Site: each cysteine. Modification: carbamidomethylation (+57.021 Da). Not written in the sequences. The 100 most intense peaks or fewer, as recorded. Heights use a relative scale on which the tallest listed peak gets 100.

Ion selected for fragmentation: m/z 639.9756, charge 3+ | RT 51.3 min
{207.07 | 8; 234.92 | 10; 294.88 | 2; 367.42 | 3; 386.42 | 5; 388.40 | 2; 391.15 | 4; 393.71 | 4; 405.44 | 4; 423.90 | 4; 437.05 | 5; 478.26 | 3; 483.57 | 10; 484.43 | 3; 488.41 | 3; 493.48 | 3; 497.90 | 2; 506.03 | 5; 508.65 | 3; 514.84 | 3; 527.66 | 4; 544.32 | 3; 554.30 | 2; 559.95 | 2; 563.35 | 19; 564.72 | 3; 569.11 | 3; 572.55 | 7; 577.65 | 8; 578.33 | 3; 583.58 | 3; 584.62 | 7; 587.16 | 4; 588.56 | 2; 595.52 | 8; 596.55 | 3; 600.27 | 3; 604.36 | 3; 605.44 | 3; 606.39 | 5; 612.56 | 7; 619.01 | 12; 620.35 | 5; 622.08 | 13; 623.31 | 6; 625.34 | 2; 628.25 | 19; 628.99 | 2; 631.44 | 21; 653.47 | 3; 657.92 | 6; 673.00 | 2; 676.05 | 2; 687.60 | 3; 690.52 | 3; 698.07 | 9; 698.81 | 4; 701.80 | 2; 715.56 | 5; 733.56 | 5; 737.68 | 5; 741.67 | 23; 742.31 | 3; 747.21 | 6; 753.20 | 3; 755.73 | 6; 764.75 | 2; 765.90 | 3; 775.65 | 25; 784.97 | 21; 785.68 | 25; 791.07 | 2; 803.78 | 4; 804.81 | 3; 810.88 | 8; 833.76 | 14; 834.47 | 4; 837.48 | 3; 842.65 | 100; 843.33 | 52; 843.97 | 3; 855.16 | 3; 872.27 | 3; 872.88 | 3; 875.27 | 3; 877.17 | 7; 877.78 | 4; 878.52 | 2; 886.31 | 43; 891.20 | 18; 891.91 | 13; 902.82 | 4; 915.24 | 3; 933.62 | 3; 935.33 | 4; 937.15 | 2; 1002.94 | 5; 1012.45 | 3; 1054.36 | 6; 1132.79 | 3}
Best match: FSDSSVQSDM(+15.99)KLWPFK
Estimated probability: 90%
Elemental formula: C87H128N20O27S; Calculated mass: 1916.8979 Da; Error: +3.7 ppm; Bond coverage: 7 of 15; Observed mass: 1916.905 Da
Assignments: [(207.07, "a2"), (234.92, "b2"), (391.15, "y3"), (483.57, "y7^2"), (690.52, "y5"), (698.07, "y11^2"), (741.67, "y12^2"), (784.97, "y13^2"), (833.76, "y14-H2O^2 or y14-NH3^2"), (842.65, "y14^2"), (886.31, "b15^2 or y15^2")]

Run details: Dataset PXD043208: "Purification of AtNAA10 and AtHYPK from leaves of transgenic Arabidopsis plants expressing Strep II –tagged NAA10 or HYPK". Derived from Arabidopsis thaliana. The digesting enzyme was trypsin. Spectra were recorded on Q Exactive HF using CID fragmentation. Fragment m/z values are accurate only to about 0.5.